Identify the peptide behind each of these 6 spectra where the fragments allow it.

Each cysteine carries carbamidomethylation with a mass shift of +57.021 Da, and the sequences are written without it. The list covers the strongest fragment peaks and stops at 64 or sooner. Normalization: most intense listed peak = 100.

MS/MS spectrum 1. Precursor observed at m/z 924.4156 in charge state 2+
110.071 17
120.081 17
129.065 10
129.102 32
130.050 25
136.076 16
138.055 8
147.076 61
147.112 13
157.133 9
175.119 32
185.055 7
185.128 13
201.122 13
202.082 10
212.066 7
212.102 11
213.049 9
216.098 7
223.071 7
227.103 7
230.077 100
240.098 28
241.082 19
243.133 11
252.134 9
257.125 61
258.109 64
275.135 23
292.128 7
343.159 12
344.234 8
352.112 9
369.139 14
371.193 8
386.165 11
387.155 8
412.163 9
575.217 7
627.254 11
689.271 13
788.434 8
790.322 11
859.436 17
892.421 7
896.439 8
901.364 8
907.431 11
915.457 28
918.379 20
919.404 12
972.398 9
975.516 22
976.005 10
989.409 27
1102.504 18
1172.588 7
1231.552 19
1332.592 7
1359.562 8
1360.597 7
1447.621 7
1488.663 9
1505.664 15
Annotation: 147.076: y1 +Q; 275.135: y2 +Q; 1505.664: y13; 230.077: b2 +DN; 343.159: b3 +L; 129.065: y1-H2O; 130.050: y1-NH3; 257.125: y2-H2O; 258.109: y2-NH3; 386.165: y3-H2O; 387.155: y3-NH3; 212.066: b2-H2O; 213.049: b2-NH3; 202.082: a2; 252.134: internal-PPG; 371.193: internal-LEQ; 412.163: internal-PPGC; 689.271: internal-PPGCYN; 136.076: imm. Y
Possible identities:
1. DNLPPGCYNTQALEQQ (prob. 90%)
Backbone bonds with an ion: 4 of 15

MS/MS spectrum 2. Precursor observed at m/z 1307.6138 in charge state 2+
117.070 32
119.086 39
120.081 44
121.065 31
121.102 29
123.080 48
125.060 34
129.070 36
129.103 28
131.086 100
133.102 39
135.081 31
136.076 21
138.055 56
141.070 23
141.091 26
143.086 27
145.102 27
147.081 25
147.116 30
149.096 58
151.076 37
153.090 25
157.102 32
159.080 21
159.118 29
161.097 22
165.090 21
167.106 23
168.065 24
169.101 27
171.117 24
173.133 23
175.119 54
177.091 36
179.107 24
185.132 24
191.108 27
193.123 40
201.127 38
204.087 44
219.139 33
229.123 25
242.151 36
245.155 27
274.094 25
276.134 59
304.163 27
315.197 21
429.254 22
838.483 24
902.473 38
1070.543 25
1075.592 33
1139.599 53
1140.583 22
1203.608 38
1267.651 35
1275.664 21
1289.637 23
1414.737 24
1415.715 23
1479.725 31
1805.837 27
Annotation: 175.119: y1 +R; 304.163: y2 +E; 902.473: y8; 276.134: b2 +FQ; 838.483: y8-CH4SO; 1805.837: y16-CH4SO; 120.081: imm. F
Possible identities:
1. FQLQEVMM[Oxidation]EFQGPMPAGM[Oxidation]LIER (prob. 30%)
2. FQLQEVM[Oxidation]MEFQGPMPAGM[Oxidation]LIER (prob. 30%)
The site of the modification is ambiguous.

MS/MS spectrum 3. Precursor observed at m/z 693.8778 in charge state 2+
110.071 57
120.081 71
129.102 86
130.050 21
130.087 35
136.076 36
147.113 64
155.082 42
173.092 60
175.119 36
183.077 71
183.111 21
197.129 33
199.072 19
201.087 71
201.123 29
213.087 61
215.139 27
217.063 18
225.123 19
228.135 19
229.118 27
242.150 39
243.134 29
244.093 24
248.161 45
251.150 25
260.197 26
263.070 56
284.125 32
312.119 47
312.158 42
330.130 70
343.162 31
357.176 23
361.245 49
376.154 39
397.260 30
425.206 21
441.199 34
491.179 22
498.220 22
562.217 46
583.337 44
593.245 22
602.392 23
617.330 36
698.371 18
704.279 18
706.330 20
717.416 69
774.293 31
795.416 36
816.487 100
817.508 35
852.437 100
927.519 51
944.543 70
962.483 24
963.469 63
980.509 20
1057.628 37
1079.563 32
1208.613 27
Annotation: 147.113: y1 +K; 248.161: y2 +T; 361.245: y3 +L; 602.392: y5 +QI; 717.416: y6 +D; 816.487: y7 +V; 944.543: y8 +Q; 1057.628: y9 +L; 201.087: b2 +EA; 330.130: b3 +E; 129.102: y1-H2O; 130.087: y1-NH3; 927.519: y8-NH3; 183.077: b2-H2O; 312.119: b3-H2O; 425.206: b4-H2O; 173.092: a2; 343.162: internal-QVD; 357.176: internal-DQI
Possible identities:
1. EAELQVDQILTK (prob. 99%)
Backbone bonds with an ion: 9 of 11

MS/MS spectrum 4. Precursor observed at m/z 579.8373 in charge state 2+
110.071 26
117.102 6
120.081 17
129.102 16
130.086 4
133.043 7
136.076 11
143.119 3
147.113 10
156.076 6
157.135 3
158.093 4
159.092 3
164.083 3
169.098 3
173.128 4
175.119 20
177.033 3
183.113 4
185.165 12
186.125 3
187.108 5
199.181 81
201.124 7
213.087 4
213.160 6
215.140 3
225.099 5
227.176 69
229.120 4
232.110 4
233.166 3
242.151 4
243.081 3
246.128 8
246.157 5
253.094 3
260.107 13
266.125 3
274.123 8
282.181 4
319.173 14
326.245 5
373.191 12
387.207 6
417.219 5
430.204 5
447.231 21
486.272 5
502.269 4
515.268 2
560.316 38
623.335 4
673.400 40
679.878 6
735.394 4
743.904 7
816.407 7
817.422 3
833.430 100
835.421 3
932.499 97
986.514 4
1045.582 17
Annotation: 175.119: y1 +R; 319.173: y3 +GS; 447.231: y4 +Q; 560.316: y5 +L; 673.400: y6 +L; 833.430: y7 +C; 417.219: y7(2+); 932.499: y8 +V; 1045.582: y9 +L; 227.176: b2 +IL; 326.245: b3 +V; 486.272: b4 +C; 158.093: y1-NH3; 430.204: y4-NH3; 816.407: y7-NH3; 199.181: a2; 185.165: internal-LV-CO; 213.160: internal-LV; 232.110: internal-VC-CO; 242.151: internal-LQ; 246.128: internal-CL-CO; 260.107: internal-VC; 274.123: internal-CL; 373.191: internal-LVC; 387.207: internal-CLL; 515.268: internal-CLLQ; 133.043: imm. C(cam)
Possible identities:
1. ILVCLLQGSR (prob. 99%)
Backbone bonds with an ion: 8 of 9

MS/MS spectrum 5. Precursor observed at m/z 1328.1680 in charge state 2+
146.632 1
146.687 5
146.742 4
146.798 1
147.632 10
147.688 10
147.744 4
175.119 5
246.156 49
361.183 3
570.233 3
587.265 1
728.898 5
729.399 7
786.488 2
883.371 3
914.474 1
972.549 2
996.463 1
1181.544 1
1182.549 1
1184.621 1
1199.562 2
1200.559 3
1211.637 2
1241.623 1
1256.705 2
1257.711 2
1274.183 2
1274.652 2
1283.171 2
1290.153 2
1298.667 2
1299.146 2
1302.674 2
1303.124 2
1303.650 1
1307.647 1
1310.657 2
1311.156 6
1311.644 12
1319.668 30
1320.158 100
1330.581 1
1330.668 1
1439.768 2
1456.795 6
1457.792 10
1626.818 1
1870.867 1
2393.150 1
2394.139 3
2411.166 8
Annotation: 175.119: y1 +R; 246.156: y2 +A; 361.183: y3 +D; 786.488: y7; 972.549: y9 +GE; 1256.705: y11 +QR; 1456.795: y13 +AE; 728.898: y13(2+); 587.265: b5; 1199.562: b11; 1439.768: y13-NH3; 570.233: b5-NH3; 883.371: b8-NH3; 996.463: b9-NH3; 1181.544: b11-H2O; 2393.150: b22-NH3; 1319.668: precursor-NH3(2+); 729.399: y13(2+) 13C; 1182.549: b11-H2O 13C; 1200.559: b11 13C; 1257.711: y11 13C; 1457.792: y13 13C; 2394.139: b22-NH3 13C
Possible identities:
1. QCANLQNAIADAEQRGELALKDAR (prob. 90%)
Backbone bonds with an ion: 8 of 23

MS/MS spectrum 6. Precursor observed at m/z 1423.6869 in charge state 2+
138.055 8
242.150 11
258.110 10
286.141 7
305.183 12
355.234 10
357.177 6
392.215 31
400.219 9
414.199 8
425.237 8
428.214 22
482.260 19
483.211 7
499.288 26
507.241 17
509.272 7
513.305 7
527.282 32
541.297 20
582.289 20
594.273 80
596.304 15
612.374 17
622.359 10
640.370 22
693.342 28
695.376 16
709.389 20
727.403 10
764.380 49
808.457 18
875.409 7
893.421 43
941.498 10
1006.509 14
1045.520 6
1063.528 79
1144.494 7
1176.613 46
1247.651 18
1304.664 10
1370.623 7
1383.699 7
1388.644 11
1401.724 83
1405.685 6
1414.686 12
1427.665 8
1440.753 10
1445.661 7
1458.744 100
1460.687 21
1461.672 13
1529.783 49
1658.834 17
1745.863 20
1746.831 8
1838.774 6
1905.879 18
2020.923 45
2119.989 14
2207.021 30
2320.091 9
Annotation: 305.183: y3 +GTK; 392.215: y4 +S; 507.241: y5 +D; 594.273: y6 +S; 693.342: y7 +V; 764.380: y8 +A; 893.421: y9 +E; 1006.509: y10 +L; 1063.528: y11 +G; 1176.613: y12 +L; 1247.651: y13 +A; 1304.664: y14 +G; 1401.724: y15 +P; 1458.744: y16 +G; 1529.783: y17 +A; 1658.834: y18 +E; 1745.863: y19 +S; 1905.879: y20 +C; 2020.923: y21 +D; 2119.989: y22 +V; 2207.021: y23 +S; 2320.091: y24 +L; 286.141: b3 +VGE; 357.177: b4 +A; 414.199: b5 +G; 527.282: b6 +L; 640.370: b7 +L; 727.403: b8 +S; 941.498: b10 +VD; 1388.644: b14; 1445.661: b15 +G; 875.409: y9-H2O; 1045.520: y11-H2O; 1383.699: y15-H2O; 1440.753: y16-H2O; 509.272: b6-H2O; 622.359: b7-H2O; 709.389: b8-H2O; 808.457: b9-H2O; 1370.623: b14-H2O; 1427.665: b15-H2O; 499.288: a6; 612.374: a7; 1414.686: precursor-H2O(2+); 242.150: internal-AGL; 258.110: internal-GEA; 355.234: internal-AGLL
Possible identities:
1. VGEAGLLSVDCSEAGPGALGLEAVSDSGTK (prob. 99%)
Backbone bonds with an ion: 25 of 29

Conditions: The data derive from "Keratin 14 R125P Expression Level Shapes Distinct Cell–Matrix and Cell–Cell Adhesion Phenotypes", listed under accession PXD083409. The sample was taken from Homo sapiens. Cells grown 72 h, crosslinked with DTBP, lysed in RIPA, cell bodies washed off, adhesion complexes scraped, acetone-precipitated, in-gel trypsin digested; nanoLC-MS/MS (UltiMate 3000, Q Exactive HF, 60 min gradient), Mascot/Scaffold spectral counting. Proteolytic enzyme: trypsin. Analysis was carried out on Q Exactive HF.